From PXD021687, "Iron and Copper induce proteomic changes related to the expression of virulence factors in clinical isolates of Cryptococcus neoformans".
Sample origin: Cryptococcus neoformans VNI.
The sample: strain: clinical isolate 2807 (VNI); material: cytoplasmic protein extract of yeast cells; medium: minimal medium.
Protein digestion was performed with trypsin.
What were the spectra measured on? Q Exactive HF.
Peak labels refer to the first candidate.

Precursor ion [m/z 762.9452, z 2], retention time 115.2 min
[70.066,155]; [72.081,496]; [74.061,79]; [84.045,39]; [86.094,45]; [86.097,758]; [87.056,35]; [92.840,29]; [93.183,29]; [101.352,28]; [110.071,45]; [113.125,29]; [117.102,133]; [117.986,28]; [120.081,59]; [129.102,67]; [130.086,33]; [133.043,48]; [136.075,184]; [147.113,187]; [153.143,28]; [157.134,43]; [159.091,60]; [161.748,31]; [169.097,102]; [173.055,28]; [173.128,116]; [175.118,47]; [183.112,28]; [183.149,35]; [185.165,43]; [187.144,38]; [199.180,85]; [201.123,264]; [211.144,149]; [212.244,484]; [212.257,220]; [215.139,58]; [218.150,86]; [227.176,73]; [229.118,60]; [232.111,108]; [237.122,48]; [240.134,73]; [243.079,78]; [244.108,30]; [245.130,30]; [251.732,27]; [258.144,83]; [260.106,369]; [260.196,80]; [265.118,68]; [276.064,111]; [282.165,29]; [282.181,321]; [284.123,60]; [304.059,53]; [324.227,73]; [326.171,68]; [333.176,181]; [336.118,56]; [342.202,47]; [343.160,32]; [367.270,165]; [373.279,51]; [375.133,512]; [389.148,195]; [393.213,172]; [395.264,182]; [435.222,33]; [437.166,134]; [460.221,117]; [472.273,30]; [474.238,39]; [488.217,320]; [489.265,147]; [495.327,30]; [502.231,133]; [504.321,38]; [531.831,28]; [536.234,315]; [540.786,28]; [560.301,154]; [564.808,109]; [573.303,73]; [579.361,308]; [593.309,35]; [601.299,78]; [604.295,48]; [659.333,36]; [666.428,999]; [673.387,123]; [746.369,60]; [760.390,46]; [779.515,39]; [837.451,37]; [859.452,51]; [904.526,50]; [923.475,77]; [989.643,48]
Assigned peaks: 70.066 Imm-P, 72.081 Imm-V, 74.061 Imm-T, 86.097 Imm-L/I, 136.075 Imm-Y, 173.128 a2, 175.118 y1, 183.112 b2-H2O, 201.123 b2, 240.134 b3-H2O, 258.144 b3, 282.181 internal PAL, 324.227 internal PLI, 326.171 internal DPL, 336.118 internal GYD, 395.264 internal PALL, 437.166 internal TGYD, 495.327 y9^2, 536.234 b5, 666.428 y6, 746.369 b7, 779.515 y7, 859.452 b8, 989.643 y9
Possible sequences:
* VTGYDPLIPPALLR, strong, 90%
PTMs: none
Calculated mass: 1523.8712 Da
Precursor error: +3.1 ppm
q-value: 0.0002
Protein match: Phospho-2-dehydro-3-deoxyheptonate aldolase (CNAG_01400, J9VJU9)
Residues: 18-31
Measured neutral mass: 1523.876 Da
Order not fixed by the main ion series: V1-T2, Y4-D5, P6-L7, P9-L13
Further peaks fit a co-eluting peptide: VC(cam)DLISYIAGVDAK/2 at m/z 762.39, with 147.113 y1, 218.150 y2, 260.106 b2, 333.176 y3, 375.133 b3, 488.217 b4, 489.265 y5, 560.301 y6, 601.299 b5, 673.387 y7, 923.475 y9